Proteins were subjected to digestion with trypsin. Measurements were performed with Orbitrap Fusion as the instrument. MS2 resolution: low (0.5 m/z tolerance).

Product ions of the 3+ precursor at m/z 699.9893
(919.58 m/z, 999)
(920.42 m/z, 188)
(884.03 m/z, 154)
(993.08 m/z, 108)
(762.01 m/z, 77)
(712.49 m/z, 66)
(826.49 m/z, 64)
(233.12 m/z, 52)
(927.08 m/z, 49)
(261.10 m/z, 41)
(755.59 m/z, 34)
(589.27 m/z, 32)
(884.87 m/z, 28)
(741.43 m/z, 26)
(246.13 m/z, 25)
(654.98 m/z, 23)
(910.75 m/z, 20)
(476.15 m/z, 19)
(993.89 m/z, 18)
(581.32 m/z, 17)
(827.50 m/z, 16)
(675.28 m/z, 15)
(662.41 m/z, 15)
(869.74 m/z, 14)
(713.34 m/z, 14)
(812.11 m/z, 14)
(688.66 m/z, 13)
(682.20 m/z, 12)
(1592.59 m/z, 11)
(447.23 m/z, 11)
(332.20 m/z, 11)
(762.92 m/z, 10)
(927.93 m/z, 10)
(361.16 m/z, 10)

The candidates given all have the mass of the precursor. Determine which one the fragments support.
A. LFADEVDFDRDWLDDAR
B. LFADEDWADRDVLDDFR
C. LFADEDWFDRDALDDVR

Candidate A, LFADEVDFDRDWLDDAR.

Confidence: near certain
Identified fragments: 233.12 = a2, 246.13 = y2, 261.10 = b2, 332.20 = b3, 361.16 = y3, 476.15 = y4, 589.27 = y5, 654.98 = y10^2, 675.28 = b6, 712.49 = y11^2, 755.59 = b12^2, 762.01 = y12^2, 826.49 = y13^2, 884.03 = y14^2, 919.58 = y15^2, 927.08 = b15^2, 993.08 = y16^2